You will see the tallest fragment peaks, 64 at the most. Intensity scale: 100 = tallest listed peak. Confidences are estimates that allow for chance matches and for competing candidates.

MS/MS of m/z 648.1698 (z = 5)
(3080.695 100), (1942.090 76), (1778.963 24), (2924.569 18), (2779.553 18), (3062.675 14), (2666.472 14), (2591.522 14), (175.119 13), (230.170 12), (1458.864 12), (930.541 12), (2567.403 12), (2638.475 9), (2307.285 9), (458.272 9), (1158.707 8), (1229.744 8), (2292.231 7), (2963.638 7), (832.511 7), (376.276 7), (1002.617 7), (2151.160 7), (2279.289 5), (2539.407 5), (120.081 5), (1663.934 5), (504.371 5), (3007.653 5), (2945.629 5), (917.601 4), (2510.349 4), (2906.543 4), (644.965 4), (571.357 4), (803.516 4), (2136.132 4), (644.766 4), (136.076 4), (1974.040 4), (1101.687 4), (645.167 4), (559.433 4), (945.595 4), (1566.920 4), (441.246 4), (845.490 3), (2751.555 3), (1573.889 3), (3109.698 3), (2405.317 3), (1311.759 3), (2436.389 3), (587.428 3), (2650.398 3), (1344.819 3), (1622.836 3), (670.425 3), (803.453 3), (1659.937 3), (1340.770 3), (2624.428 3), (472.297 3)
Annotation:
175.12  y1
458.27  y4
571.36  y5
670.43  y6
930.54  y8
1344.82  y10
1458.86  y11
1573.89  y12
2136.13  y17
2292.23  y19
2405.32  y20
2650.40  y22
587.43  b1
832.51  b3
945.60  b4
1002.62  b5
1101.69  b6
1158.71  b7
1229.74  b8
1663.93  b11
1778.96  b12
2307.29  b15
2567.40  b17
2666.47  b18
2779.55  b19
2963.64  b21
441.25  y4-NH3
2945.63  b21-H2O
559.43  a1
917.60  a4
2279.29  a15
2539.41  a17
2638.48  a18
2751.56  a19
644.77  precursor-NH3^5
136.08  immonium Y
230.17  cleaved tag
644.97  precursor-NH3^5 isotope
645.17  precursor-NH3^5 2nd isotope
Best hit: [TMT6plex]-K[TMT6plex]MNLGVGAYRDDNGK[TMT6plex]PYVLPSVR
Posterior probability: 99%
PTMs: a TMT 6/10/11-plex tag on the N-terminus, a TMT 6/10/11-plex tag on K1 and a TMT 6/10/11-plex tag on K15
Elemental formula: C136[13C]12H241N36[15N]3O39S
Precursor mass error: +0.6 ppm
Explained intensity: 48%
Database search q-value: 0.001
Taxon: Homo sapiens
Neutral mass: 3235.813 Da
Residues the ladder does not order: M2-N3, Y9-D11, G14-K15, P16-Y17, P20-S21

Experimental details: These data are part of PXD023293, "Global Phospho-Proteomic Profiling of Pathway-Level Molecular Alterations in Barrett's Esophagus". Sample organism: Homo sapiens. Recorded for this sample: material: esophageal biopsy; multiplexed: Barrett's esophagus, paired adjacent normal and non-Barrett's control biopsies. For digestion, trypsin was used. Data acquired on Q Exactive HF-X. Charge deconvolution was applied to those fragments whose charge was readable.